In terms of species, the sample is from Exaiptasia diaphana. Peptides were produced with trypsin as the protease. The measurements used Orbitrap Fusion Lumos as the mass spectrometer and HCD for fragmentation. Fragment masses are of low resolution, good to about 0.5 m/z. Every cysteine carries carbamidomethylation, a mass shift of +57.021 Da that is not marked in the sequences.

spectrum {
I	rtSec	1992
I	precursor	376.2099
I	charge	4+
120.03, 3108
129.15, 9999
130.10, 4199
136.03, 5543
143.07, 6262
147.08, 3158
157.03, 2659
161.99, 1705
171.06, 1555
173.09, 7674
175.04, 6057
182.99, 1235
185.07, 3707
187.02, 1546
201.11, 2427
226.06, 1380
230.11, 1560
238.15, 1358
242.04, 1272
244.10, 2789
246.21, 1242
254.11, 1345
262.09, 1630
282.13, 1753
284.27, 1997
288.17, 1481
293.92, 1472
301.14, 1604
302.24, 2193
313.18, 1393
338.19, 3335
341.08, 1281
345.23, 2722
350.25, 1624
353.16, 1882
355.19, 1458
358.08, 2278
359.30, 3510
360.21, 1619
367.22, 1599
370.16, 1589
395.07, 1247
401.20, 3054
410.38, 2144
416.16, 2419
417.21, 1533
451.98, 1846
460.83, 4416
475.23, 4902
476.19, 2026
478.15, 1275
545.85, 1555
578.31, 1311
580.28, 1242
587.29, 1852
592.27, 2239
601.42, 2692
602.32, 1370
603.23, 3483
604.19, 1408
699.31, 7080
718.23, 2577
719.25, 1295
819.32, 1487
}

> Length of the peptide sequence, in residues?
The peptide is 13 residues long.

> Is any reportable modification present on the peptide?
Modifications to report: none.

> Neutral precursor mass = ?
1500.810 Da, obtained as 4 × (m/z − 1.00728).

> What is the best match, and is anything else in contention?
LAVQGLTTDKHYR - very high

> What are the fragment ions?
y1 175.04, y2 338.19, y3 475.23, y4 603.23, y4(2+) 302.24, y5 718.23, y6 819.32, y6(2+) 410.38, y7(2+) 460.83, y9(2+) 545.85, b2 185.07, a2 or y1-18 157.03, Imm-Y 136.03, y3+i 476.19, y4+i 604.19, y5+i 719.25

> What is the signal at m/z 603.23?
Peak m/z 603.23 -> y4: the last 4 residues (KHYR), charge 1+.

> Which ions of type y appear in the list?
y1, y2, y3, y4, y5, y6, y7 and y9.

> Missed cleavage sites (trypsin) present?
1 in total, after K10.

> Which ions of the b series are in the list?
b2.